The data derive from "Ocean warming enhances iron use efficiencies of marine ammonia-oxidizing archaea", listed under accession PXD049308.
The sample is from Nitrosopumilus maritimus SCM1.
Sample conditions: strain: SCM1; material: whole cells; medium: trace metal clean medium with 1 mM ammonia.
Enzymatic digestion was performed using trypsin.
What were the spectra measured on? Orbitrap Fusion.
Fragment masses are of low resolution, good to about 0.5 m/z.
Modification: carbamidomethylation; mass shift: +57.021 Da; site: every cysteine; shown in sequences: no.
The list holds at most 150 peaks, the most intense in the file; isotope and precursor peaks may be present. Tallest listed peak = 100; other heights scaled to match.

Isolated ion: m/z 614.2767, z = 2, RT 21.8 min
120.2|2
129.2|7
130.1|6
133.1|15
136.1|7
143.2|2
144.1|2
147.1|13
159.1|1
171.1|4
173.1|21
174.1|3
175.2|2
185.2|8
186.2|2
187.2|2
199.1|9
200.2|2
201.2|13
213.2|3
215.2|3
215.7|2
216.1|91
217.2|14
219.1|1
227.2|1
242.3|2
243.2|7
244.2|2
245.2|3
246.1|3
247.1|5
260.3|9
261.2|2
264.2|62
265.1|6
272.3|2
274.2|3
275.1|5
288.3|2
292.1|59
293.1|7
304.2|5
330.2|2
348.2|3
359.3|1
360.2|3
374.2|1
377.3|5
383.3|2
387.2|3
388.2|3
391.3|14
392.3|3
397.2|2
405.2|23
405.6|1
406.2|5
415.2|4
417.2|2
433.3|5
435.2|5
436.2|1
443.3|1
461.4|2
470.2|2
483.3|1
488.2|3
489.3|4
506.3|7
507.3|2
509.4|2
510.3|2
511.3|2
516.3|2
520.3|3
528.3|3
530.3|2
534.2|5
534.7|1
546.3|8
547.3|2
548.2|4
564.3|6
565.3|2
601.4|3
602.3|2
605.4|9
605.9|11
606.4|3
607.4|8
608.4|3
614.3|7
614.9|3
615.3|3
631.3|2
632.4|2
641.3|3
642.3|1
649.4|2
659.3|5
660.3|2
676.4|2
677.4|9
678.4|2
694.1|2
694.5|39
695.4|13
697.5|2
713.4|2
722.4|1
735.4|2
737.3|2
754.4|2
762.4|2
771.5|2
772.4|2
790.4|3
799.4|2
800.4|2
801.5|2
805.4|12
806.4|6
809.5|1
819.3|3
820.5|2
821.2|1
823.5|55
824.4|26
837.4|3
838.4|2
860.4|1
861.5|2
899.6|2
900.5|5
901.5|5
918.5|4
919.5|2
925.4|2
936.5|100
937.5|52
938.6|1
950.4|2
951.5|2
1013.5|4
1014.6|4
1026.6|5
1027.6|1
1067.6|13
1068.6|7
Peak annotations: 129.2 -> y1-H2O; 133.1 -> a1; 147.1 -> y1; 243.2 -> y2-NH3; 260.3 -> y2; 264.2 -> a2; 274.2 -> b2-H2O; 292.1 -> b2; 377.3 -> a3; 387.2 -> b3-H2O; 391.3 -> y3; 392.3 -> y3 13C; 405.2 -> b3; 489.3 -> y4-NH3; 534.2 -> b4; 605.4 -> precursor-H2O^2; 607.4 -> y5; 608.4 -> y5 13C; 677.4 -> y6-NH3; 678.4 -> y6-NH3 13C; 694.5 -> y6; 695.4 -> y6 13C; 805.4 -> y7-H2O; 819.3 -> b7-H2O; 820.5 -> b7-H2O 13C; 823.5 -> y7; 824.4 -> y7 13C; 837.4 -> b7; 838.4 -> b7 13C; 918.5 -> y8-H2O; 936.5 -> y8; 937.5 -> y8 13C; 950.4 -> b8-H2O; 951.5 -> b8-H2O 13C; 1067.6 -> y9; 1068.6 -> y9 13C
Potential peptides:
- CMLESTDMIK | 99%
Modifications: only the fixed ones
Elemental formula: C49H86N12O18S3
Intensity explained: 56%
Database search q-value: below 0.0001
Protein: Fumarate lyase (Nmar_1260, A9A1H7)
Position in protein: 366-375
Organism: Nitrosopumilus maritimus